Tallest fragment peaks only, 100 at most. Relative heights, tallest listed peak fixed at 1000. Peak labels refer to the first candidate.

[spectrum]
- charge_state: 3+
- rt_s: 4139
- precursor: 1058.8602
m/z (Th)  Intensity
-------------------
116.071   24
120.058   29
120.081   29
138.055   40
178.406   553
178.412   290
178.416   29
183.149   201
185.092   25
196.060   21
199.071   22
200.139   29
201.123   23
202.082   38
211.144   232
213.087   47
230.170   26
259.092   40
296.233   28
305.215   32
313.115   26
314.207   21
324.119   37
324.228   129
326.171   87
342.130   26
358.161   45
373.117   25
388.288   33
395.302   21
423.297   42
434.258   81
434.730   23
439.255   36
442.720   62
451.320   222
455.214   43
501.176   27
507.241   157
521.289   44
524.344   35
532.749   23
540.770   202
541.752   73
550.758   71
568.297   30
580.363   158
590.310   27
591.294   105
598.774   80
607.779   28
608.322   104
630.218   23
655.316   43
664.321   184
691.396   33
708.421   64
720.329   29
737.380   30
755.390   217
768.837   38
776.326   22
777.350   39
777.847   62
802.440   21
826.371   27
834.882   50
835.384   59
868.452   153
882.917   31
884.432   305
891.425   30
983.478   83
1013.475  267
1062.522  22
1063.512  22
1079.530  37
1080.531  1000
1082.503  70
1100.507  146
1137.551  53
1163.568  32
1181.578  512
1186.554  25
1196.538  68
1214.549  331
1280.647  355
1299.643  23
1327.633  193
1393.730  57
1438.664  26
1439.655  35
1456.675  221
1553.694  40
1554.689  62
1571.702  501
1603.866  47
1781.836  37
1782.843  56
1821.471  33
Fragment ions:
  451.32 y1+ +K[TMTpro]
  580.36 y2+ +E
  708.42 y3+ +Q
  868.45 y4+ +C[Carbamidomethyl]
  434.73 y4++
  983.48 y5+ +D
  1080.53 y6+ +P
  540.77 y6++
  1181.58 y7+ +T
  591.29 y7++
  1280.65 y8+ +V
  1393.73 y9+ +I
  1603.87 y11+ +PL
  802.44 y11++
  434.26 b1+ +[TMTpro]-E
  521.29 b2+ +S
  608.32 b3+ +S
  755.39 b4+ +F
  884.43 b5+ +E
  1013.48 b6+ +E
  1100.51 b7+ +S
  1214.55 b8+ +N
  1327.63 b9+ +I
  1456.68 b10+ +E
  1571.70 b11+ +D
  1781.84 b13+ +PL
  691.40 y3-NH3+
  1062.52 y6-H2O+
  1063.51 y6-NH3+
  1163.57 y7-H2O+
  1137.55 y17-NH3++
  590.31 b3-H2O+
  737.38 b4-H2O+
  1082.50 b7-H2O+
  1196.54 b8-H2O+
  1438.66 b10-H2O+
  1439.66 b10-NH3+
  1553.69 b11-H2O+
  1554.69 b11-NH3+
  1186.55 a8+
  1299.64 a9+
  183.15 internal-PL-CO
  185.09 internal-DP-CO
  201.12 internal-VT
  202.08 internal-SN
  211.14 internal-PL
  213.09 internal-DP
  259.09 internal-EE
  314.21 internal-IVT
  324.12 internal-EDP-H2O
  324.23 internal-PLI
  326.17 internal-DPL
  342.13 internal-EDP
  358.16 internal-IED
  373.12 internal-PDC[Carbamidomethyl]
  423.30 internal-PLIV
  439.26 internal-DPLI
  455.21 internal-IEDP
  501.18 internal-PDC[Carbamidomethyl]Q
  524.34 internal-PLIVT
  630.22 internal-PDC[Carbamidomethyl]QE
  120.08 imm. F
  305.22 cleaved tag
  1782.84 b13+ M+1
Interpretation: [TMTpro]-ESSFEESNIEDPLIVTPDC[Carbamidomethyl]QEK[TMTpro] (0.99)
Mods: a TMTpro tag on the N-terminus, carbamidomethylation on C19 and a TMTpro tag on K22; Calculated monoisotopic mass: 3173.5571 Da; Precursor error: +0.5 ppm; Share of listed intensity explained: 75%; Cleavages seen: 20 of 21; Source protein: Serine/threonine-protein kinase greatwall (MASTL, Q96GX5); Precursor neutral mass: 3173.559 Da

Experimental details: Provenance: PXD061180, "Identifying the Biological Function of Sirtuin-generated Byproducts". organism=Homo sapiens. Conditions of this sample: strain: HCT116; material: cell lysate; extract: soluble fraction after 48-58 °C heat gradient; multiplexed treatments: water control, O-acetyl-ADP-ribose, ADP-ribose, nicotinamide, NAD, AMP (1 mM each). The protease here was trypsin. Acquired on Orbitrap Fusion Lumos with HCD.